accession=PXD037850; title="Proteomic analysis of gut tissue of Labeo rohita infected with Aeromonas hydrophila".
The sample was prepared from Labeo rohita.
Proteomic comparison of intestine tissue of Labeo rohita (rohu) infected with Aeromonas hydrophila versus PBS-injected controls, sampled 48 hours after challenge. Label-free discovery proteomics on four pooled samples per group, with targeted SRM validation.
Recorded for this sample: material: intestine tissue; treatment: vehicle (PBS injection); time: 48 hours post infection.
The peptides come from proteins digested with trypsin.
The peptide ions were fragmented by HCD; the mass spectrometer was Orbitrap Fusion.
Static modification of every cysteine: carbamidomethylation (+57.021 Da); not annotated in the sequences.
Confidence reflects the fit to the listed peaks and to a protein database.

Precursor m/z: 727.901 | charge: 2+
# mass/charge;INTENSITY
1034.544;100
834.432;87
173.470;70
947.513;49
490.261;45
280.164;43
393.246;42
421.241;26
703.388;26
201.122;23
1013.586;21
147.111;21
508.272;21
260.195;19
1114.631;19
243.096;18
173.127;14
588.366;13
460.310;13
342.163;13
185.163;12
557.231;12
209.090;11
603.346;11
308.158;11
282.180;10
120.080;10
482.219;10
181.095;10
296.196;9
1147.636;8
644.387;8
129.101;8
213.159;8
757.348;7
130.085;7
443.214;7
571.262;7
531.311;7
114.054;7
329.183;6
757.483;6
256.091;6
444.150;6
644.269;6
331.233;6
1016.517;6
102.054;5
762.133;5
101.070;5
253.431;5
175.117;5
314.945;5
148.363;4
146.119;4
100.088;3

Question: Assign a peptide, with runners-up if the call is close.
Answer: (pyro)-QPVLSIMDQSIIK, 99%

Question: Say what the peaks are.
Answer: 147.111 (y1 +K), 260.195 (y2 +I), 460.310 (y4 +SI), 588.366 (y5 +Q), 703.388 (y6 +D), 834.432 (y7 +M), 947.513 (y8 +I), 1034.544 (y9 +S), 1147.636 (y10 +L), 209.090 (b2 +(pyro)-QP), 308.158 (b3 +V), 421.241 (b4 +L), 508.272 (b5 +S), 129.101 (y1-H2O), 130.085 (y1-NH3), 490.261 (b5-H2O), 603.346 (b6-H2O), 181.095 (a2), 280.164 (a3), 393.246 (a4), 173.127 (internal LS-CO), 185.163 (internal VL-CO), 201.122 (internal LS), 213.159 (internal VL), 101.070 (Imm-Q)

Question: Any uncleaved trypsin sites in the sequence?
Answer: No site was missed.

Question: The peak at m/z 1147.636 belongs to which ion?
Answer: The signal at m/z 1147.636 corresponds to y10, namely the last 10 residues (LSIMDQSIIK), charge 1+.

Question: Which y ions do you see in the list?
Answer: y1, y2, y4, y5, y6, y7, y8, y9 and y10.